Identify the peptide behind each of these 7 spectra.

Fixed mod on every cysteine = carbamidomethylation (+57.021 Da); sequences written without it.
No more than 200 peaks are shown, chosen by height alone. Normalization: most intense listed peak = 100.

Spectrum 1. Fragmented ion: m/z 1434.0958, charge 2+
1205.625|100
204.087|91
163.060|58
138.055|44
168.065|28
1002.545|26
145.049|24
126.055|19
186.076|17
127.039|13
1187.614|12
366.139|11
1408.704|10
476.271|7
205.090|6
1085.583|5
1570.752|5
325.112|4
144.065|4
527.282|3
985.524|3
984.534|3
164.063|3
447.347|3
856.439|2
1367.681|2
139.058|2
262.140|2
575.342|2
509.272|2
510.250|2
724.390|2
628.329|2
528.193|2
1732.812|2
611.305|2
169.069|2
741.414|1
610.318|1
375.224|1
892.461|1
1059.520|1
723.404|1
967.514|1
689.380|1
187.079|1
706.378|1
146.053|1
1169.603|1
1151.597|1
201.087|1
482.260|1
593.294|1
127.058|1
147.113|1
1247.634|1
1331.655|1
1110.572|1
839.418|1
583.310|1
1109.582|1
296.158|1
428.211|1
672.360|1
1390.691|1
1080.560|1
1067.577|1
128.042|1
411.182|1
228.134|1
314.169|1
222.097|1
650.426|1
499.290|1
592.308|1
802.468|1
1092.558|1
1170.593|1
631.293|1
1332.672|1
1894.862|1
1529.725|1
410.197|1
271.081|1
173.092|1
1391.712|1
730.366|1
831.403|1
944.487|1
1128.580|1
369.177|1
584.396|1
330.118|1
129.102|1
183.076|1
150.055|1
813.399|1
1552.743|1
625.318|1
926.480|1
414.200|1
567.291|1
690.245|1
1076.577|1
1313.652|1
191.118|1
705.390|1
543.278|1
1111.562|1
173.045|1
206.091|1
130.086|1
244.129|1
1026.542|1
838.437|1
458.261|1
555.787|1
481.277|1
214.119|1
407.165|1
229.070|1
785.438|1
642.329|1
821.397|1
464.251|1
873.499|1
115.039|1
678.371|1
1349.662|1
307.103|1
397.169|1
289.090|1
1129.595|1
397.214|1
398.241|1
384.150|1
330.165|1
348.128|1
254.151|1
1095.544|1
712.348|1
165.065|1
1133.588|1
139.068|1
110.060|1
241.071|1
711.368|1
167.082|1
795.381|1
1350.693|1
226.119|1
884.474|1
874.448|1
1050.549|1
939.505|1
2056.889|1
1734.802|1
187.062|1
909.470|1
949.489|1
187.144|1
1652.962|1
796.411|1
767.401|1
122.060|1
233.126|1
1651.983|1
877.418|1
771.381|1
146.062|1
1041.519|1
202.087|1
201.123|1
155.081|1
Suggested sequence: EALN(+1864.63)VTLDK 0.90
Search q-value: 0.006
Neutral mass: 2866.177 Da
Order taken from the database: E1-L3
Ions assigned: y2 (262.140); y3 (375.224); y4 (476.271); y5 (575.342); y6 (689.380); b5 (527.282); b6 (628.329); b7 (741.414); b8 (856.439); y1-H2O (129.102); y2-H2O (244.129); y4-H2O (458.261); b5-H2O (509.272); b5-NH3 (510.250); b6-H2O (610.318); b6-NH3 (611.305); b7-H2O (723.404); b7-NH3 (724.390); a5 (499.290); HexNAc fragment (138.055); HexNAc fragment (144.065); HexNAc-2H2O (168.065); HexNAc-H2O (186.076); HexNAc (204.087); HexHexNAc (366.139); Hex2HexNAc (528.193); Y0 (1002.545); Y1 (1205.625); Y2 (1408.704); Y3 (1570.752); Y4 (1732.812); int. VT (201.123); int. NV (214.119); int. LN (228.134); int. TLD (330.165); int. ALNV (398.241); HexNAc fragment M+1 (139.058); HexNAc-2H2O M+1 (169.069); HexNAc-H2O M+1 (187.079); HexNAc M+1 (205.090); HexNAc M+2 (206.091)

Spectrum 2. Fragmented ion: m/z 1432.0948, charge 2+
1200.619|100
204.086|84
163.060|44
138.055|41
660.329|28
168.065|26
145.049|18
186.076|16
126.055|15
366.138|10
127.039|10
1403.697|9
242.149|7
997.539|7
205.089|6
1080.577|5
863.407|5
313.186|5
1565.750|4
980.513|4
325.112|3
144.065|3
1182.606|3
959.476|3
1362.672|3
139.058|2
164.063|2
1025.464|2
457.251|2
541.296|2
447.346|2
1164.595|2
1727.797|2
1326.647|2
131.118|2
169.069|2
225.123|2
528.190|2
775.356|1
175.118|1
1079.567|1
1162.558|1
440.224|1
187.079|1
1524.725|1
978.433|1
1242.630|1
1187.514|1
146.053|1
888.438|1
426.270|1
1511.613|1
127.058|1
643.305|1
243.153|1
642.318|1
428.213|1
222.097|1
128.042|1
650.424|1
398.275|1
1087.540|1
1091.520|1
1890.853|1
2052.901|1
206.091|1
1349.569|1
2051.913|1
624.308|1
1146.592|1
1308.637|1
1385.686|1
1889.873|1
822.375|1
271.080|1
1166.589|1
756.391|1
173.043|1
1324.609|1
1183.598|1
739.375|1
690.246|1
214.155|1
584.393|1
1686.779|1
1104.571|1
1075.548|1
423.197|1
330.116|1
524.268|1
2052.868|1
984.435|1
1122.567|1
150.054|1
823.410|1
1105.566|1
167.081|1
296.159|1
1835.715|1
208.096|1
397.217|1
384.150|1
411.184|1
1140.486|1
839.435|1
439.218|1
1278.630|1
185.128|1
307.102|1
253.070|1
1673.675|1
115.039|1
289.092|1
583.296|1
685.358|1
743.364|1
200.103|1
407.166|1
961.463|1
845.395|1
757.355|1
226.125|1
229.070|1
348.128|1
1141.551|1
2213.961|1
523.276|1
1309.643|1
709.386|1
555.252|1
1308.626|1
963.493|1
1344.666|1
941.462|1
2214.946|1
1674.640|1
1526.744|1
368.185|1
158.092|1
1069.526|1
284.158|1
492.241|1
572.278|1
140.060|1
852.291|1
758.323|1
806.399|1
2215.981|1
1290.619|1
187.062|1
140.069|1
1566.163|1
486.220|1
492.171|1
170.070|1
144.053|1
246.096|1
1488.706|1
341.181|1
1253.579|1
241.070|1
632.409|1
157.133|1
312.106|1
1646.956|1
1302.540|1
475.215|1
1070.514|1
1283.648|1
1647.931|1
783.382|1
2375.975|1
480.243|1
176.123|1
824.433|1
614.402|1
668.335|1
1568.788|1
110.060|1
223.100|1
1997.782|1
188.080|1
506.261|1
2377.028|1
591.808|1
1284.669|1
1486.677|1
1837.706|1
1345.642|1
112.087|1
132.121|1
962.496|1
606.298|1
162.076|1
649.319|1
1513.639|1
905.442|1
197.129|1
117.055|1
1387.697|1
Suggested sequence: LQALDPAN(+1864.63)R via the M+1 peak 0.90
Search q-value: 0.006
Neutral mass: 2862.175 Da (M+1 peak)
Order taken from the database: L1-Q2, L4-D5, P6-N8
Ions assigned: y1 (175.118); y4 (457.251); b2 (242.149); b3 (313.186); b5 (541.296); y4-NH3 (440.224); b2-NH3 (225.123); HexNAc fragment (138.055); HexNAc fragment (144.065); HexNAc-2H2O (168.065); HexNAc-H2O (186.076); HexNAc (204.086); HexHexNAc (366.138); Hex2HexNAc (528.190); Y0 (997.539); Y1 (1200.619); Y2 (1403.697); Y3 (1565.750); Y4 (1727.797); int. AL-CO (157.133); int. AL (185.128); int. QA (200.103); int. QALD (428.213); Imm-R-NH3 (112.087); HexNAc fragment M+1 (139.058); HexNAc fragment M+2 (140.060); HexNAc-2H2O M+1 (169.069); HexNAc-2H2O M+2 (170.070); y1 M+1 (176.123); HexNAc-H2O M+1 (187.079); HexNAc M+1 (205.089); HexNAc M+2 (206.091); b2-NH3 M+1 (226.125); b2 M+1 (243.153)

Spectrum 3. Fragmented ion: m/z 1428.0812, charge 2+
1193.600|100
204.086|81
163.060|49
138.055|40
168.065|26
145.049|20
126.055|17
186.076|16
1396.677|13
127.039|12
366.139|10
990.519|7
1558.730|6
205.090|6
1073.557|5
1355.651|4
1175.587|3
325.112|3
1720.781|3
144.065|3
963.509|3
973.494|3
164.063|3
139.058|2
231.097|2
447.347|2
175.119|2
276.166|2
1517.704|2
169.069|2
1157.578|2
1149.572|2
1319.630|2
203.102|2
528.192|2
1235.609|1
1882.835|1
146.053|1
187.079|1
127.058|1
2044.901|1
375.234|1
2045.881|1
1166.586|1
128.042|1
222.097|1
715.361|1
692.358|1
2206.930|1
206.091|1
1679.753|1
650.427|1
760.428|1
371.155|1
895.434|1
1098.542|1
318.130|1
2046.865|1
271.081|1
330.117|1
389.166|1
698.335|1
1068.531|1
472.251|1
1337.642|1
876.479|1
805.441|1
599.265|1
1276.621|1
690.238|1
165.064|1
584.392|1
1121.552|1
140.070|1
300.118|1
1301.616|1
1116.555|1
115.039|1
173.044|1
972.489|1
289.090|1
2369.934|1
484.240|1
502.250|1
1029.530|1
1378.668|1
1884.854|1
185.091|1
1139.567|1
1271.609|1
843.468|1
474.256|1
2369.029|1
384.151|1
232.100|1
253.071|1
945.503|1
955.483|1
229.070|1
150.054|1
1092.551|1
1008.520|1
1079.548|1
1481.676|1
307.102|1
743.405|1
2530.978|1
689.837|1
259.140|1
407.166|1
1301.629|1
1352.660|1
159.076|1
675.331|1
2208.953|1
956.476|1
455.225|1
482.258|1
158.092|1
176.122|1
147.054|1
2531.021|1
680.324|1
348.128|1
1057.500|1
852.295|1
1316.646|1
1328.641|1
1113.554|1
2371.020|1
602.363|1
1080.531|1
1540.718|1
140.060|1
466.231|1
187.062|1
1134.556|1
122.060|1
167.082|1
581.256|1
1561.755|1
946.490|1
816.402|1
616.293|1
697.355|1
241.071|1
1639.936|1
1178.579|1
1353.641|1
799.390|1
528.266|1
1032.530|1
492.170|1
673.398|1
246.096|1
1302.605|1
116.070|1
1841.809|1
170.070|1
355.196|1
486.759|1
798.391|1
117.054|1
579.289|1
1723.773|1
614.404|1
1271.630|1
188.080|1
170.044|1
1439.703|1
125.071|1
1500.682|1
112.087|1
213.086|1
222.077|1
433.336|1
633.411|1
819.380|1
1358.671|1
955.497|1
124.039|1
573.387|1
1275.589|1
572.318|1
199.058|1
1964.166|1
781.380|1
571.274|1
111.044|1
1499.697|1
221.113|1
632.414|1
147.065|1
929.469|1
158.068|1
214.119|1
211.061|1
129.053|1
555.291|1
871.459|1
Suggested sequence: TESALN(+1864.63)VTR 0.90
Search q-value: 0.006
Neutral mass: 2854.148 Da
Order taken from the database: T1-E2, S3-V7
Ions assigned: y1 (175.119); y2 (276.166); b2 (231.097); a2 (203.102); HexNAc fragment (138.055); HexNAc fragment (144.065); HexNAc-2H2O (168.065); HexNAc-H2O (186.076); HexNAc (204.086); HexHexNAc (366.139); Hex2HexNAc (528.192); Y0 (990.519); Y1 (1193.600); Y2 (1396.677); Y3 (1558.730); Y4 (1720.781); Y5 (1882.835); int. SA (159.076); int. NV (214.119); Imm-R-NH3 (112.087); HexNAc fragment M+1 (139.058); HexNAc fragment M+2 (140.060); HexNAc-2H2O M+1 (169.069); y1 M+1 (176.122); HexNAc-H2O M+1 (187.079); HexNAc M+1 (205.090); HexNAc M+2 (206.091); b2 M+1 (232.100)

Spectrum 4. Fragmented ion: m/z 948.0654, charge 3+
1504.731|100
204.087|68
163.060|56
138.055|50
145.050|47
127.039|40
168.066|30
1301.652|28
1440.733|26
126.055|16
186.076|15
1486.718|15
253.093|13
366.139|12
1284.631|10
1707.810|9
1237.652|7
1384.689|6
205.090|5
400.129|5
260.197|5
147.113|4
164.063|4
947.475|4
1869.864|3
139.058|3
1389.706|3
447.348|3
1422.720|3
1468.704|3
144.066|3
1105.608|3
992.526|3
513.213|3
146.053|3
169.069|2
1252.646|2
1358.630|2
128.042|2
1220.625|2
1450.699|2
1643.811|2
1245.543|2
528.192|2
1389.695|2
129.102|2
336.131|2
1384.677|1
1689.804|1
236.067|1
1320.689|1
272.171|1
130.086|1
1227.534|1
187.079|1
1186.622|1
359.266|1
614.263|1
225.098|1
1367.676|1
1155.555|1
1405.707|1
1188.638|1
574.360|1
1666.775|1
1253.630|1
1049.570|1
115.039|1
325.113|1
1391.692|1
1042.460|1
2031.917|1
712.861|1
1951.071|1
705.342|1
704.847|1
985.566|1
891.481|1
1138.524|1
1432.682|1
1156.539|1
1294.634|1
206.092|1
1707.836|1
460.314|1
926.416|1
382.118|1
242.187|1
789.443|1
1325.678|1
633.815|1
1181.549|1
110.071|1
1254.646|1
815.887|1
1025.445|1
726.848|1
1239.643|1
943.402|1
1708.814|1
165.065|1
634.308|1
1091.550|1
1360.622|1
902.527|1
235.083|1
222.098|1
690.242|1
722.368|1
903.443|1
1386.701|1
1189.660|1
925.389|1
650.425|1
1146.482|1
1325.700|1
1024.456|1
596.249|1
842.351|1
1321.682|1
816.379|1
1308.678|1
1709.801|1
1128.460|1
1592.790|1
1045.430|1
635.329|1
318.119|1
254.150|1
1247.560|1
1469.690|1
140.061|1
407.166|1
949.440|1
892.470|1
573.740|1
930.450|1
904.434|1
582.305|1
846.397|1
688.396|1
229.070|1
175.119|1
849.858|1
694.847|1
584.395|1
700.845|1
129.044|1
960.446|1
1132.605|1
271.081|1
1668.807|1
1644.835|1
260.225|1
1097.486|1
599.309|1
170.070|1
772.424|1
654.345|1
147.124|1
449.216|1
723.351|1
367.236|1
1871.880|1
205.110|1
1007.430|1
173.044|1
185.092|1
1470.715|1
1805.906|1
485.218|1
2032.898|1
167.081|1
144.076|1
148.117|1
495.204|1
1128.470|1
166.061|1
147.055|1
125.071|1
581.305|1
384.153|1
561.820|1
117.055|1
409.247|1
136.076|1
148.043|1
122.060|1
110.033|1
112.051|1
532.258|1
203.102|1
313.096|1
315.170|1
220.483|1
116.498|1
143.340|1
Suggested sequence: DHM(+15.99)ITN(+1540.53)NTVLK 0.90
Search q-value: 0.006
Neutral mass: 2841.174 Da
Order taken from the database: T5-T8
Ions assigned: y1 (147.113); y2 (260.197); y3 (359.266); y10 (1186.622); b2 (253.093); b3 (400.129); b4 (513.213); y1-H2O (129.102); y1-NH3 (130.086); y2-H2O (242.187); y9-CH4SO (985.566); b3-CH4SO (336.131); b4-CH4SO (449.216); b10-CH4SO (1091.550); a4 (485.218); HexNAc fragment (138.055); HexNAc fragment (144.066); HexNAc-2H2O (168.066); HexNAc-H2O (186.076); HexNAc (204.087); HexHexNAc (366.139); Hex2HexNAc (528.192); Y0 (1301.652); Y1 (1504.731); Y2 (1707.810); Y3 (1869.864); HexNAc fragment M+1 (139.058); HexNAc fragment M+2 (140.061); y1 M+1 (148.117); HexNAc-2H2O M+1 (169.069); HexNAc-H2O M+1 (187.079); HexNAc M+1 (205.090); HexNAc M+2 (206.092); Y2 M+1 (1708.814)

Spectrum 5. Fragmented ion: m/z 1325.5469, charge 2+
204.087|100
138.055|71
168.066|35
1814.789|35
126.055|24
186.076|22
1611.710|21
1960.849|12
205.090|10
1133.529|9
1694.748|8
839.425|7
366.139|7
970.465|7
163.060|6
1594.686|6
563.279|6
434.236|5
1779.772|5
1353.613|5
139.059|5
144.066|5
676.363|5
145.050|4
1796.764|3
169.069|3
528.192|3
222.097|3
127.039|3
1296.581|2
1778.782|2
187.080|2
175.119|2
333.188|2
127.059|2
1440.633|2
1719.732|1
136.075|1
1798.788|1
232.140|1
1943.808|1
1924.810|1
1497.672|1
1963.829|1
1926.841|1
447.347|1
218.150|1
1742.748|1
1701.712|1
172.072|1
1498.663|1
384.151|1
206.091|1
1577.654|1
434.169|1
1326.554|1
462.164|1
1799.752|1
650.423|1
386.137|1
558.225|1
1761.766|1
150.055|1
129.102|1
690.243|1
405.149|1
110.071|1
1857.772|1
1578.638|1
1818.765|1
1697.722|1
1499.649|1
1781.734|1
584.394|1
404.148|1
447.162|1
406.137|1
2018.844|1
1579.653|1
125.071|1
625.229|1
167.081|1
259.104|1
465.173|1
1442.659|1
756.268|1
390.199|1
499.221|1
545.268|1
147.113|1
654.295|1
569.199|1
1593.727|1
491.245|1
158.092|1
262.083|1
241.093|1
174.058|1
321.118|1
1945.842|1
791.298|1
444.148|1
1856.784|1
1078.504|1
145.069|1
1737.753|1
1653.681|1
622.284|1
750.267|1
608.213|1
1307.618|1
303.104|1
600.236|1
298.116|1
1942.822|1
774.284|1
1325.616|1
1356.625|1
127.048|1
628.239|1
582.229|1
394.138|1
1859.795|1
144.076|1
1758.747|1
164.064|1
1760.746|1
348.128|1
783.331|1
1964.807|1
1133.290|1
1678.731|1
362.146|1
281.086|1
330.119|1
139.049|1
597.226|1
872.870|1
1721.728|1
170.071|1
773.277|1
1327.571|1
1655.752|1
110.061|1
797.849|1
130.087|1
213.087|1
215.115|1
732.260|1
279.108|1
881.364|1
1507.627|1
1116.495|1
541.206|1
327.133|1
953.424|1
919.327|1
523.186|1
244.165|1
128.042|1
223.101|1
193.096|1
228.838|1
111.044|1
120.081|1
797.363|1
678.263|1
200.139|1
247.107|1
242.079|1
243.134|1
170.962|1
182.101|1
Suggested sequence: N(+1038.38)GSGYYMYIETTGR 0.90
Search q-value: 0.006
Neutral mass: 2649.079 Da
Order taken from the database: none
Ions assigned: y1 (175.119); y2 (232.140); y3 (333.188); y4 (434.236); y5 (563.279); y6 (676.363); y7 (839.425); y8 (970.465); y9 (1133.529); y10 (1296.581); y11 (1353.613); y12 (1440.633); y13 (1497.672); HexNAc fragment (138.055); HexNAc fragment (144.066); HexNAc-2H2O (168.066); HexNAc-H2O (186.076); HexNAc (204.087); HexHexNAc (366.139); Hex2HexNAc (528.192); Y0 (1611.710); Y1 (1814.789); Y1+Fuc (1960.849); int. IE (243.134); int. YY (327.133); Imm-Y (136.075); HexNAc fragment M+1 (139.059); HexNAc fragment M+1 (145.069); HexNAc-2H2O M+1 (169.069); HexNAc-2H2O M+2 (170.071); HexNAc-H2O M+1 (187.080); HexNAc M+1 (205.090); HexNAc M+2 (206.091)

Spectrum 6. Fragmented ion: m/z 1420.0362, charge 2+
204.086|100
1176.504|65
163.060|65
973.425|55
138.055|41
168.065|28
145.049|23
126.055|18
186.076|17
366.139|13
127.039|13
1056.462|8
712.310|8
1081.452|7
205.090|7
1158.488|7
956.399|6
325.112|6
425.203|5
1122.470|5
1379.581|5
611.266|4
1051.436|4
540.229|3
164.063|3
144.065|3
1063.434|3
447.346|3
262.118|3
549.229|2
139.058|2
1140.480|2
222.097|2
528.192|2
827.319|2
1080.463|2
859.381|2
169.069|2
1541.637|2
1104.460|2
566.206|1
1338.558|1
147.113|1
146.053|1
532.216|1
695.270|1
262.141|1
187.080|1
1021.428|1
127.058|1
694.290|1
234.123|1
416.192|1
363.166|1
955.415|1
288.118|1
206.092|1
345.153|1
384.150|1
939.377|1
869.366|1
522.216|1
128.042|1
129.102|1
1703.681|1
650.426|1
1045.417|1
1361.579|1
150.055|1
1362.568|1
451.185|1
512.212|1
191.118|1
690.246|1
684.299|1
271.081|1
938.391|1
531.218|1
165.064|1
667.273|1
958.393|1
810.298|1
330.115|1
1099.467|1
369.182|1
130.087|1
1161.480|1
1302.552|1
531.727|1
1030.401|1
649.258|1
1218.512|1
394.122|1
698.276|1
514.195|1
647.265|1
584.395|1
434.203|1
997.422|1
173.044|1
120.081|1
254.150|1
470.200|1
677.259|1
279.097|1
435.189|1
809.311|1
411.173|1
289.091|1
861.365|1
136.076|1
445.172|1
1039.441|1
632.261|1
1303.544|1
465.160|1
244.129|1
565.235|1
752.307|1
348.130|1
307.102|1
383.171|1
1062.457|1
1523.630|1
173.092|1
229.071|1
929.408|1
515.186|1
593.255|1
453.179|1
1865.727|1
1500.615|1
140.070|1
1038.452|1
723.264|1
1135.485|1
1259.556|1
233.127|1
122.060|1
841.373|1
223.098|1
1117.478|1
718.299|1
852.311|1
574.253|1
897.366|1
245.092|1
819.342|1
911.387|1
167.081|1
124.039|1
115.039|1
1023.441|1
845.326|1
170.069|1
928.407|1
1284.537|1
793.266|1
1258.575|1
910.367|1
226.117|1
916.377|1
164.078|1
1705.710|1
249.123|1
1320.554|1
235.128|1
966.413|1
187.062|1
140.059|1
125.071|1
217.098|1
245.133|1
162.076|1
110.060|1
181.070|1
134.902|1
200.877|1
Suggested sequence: N(+1864.63)FTADYDK via the M+1 peak 0.90
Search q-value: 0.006
Neutral mass: 2838.058 Da (M+1 peak)
Order taken from the database: none
Ions assigned: y1 (147.113); y2 (262.141); y3 (425.203); y4 (540.229); y5 (611.266); y6 (712.310); y7 (859.381); b2 (262.118); b5 (549.229); b7 (827.319); y1-H2O (129.102); y2-H2O (244.129); y4-H2O (522.216); b6-NH3 (695.270); HexNAc fragment (138.055); HexNAc fragment (144.065); HexNAc-2H2O (168.065); HexNAc-H2O (186.076); HexNAc (204.086); HexHexNAc (366.139); Hex2HexNAc (528.192); Y0 (973.425); Y1 (1176.504); Y2 (1379.581); Y3 (1541.637); int. TA (173.092); int. FT (249.123); int. DY (279.097); int. TAD (288.118); int. DYD (394.122); int. FTAD (435.189); int. ADYD (465.160); HexNAc fragment M+1 (139.058); HexNAc-2H2O M+1 (169.069); HexNAc-H2O M+1 (187.080); HexNAc M+1 (205.090); HexNAc M+2 (206.092); y2-H2O M+1 (245.133)

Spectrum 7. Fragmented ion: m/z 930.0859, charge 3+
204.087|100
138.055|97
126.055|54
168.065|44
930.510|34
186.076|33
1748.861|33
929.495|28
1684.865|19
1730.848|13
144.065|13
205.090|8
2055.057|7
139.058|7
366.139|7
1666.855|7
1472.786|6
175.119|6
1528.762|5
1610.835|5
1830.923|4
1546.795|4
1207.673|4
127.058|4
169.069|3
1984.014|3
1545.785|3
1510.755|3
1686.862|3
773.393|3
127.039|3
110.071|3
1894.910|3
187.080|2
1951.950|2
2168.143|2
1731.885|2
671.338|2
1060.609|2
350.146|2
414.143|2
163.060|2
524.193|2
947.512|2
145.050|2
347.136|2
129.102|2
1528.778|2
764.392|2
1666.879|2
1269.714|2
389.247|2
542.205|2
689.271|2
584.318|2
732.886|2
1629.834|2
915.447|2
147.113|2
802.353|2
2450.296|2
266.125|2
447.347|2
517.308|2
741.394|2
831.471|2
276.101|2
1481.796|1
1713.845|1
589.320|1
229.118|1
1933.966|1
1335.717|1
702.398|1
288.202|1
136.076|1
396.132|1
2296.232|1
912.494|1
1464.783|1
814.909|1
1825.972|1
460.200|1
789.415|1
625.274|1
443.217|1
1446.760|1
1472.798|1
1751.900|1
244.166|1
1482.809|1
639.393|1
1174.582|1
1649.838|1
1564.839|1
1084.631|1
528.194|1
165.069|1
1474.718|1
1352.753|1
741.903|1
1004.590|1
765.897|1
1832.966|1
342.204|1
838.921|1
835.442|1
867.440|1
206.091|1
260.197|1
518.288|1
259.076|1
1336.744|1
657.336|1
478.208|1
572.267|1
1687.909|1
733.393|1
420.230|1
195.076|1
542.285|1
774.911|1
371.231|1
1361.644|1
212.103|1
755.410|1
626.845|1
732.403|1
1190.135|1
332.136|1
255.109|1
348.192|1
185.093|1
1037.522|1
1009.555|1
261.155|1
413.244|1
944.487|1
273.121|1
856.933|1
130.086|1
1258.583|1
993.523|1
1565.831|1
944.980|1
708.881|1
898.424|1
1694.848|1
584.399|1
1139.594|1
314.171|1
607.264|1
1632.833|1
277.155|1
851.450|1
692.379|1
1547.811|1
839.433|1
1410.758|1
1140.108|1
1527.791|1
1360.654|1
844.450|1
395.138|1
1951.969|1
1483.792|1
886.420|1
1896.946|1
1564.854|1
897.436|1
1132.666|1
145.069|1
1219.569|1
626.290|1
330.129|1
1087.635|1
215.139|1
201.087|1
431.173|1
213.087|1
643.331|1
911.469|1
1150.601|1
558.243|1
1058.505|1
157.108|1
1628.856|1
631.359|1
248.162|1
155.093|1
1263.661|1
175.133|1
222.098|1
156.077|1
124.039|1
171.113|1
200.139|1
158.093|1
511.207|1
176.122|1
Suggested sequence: EM(+15.99)HQFLIN(+1241.45)QTLR via the M+1 peak 0.90
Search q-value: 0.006
Neutral mass: 2787.236 Da (M+1 peak)
Order taken from the database: E1-M2
Ions assigned: y1 (175.119); y2 (288.202); y3 (389.247); y4 (517.308); y10 (1269.714); b3 (414.143); b4 (542.205); b5 (689.271); b6 (802.353); b7 (915.447); y1-H2O (157.108); b2-CH4SO (213.087); b3-CH4SO (350.146); b3-H2O (396.132); b4-H2O (524.193); b5-CH4SO (625.274); HexNAc fragment (138.055); HexNAc fragment (144.065); HexNAc-2H2O (168.065); HexNAc-H2O (186.076); HexNAc (204.087); HexHexNAc (366.139); Hex2HexNAc (528.194); Y0(2+) (773.393); Y0 (1545.785); Y1 (1748.861); Y1+Fuc (1894.910); Y2 (1951.950); int. TL (215.139); int. HQ (266.125); Imm-H (110.071); HexNAc fragment M+1 (139.058); HexNAc fragment M+1 (145.069); HexNAc-2H2O M+1 (169.069); y1 M+1 (176.122); HexNAc-H2O M+1 (187.080); HexNAc M+1 (205.090); HexNAc M+2 (206.091); Y0 M+1 (1546.795); Y0 M+2 (1547.811)

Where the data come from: The study covers Spodoptera frugiperda and Trichoplusia ni. The digestion used trypsin. The software merged each recognised isotope cluster into one peak at charge 1.